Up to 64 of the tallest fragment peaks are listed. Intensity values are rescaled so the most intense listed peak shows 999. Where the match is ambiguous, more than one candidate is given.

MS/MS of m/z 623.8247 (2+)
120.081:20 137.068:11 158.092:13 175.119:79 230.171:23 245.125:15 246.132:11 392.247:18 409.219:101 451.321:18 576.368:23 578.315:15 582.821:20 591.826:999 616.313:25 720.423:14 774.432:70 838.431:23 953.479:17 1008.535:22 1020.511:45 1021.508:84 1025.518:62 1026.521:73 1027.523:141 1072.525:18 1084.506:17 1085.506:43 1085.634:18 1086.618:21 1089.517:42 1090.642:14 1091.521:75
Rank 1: [TMTpro]-SLAM[Oxidation]DFSR (confidence 55%); alternatively something unlisted (confidence 45%)
What each peak is: 120.081 immonium F | 158.092 y1-NH3 | 175.119 y1 | 245.125 y2-NH3 | 392.247 b1 | 409.219 y3 | 576.368 b3 | 591.826 parent-CH4SO^2+ | 774.432 b5-CH4SO | 838.431 b5 | 1008.535 b7-CH4SO | 1072.525 b7

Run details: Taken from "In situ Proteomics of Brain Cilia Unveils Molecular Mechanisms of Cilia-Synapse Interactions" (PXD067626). The sample was prepared from Mus musculus. Recorded for this sample: extract: streptavidin-enriched biotinylated proteins; fraction: fraction 8. Peptides were generated by digestion with trypsin. Fragment ions were generated by HCD.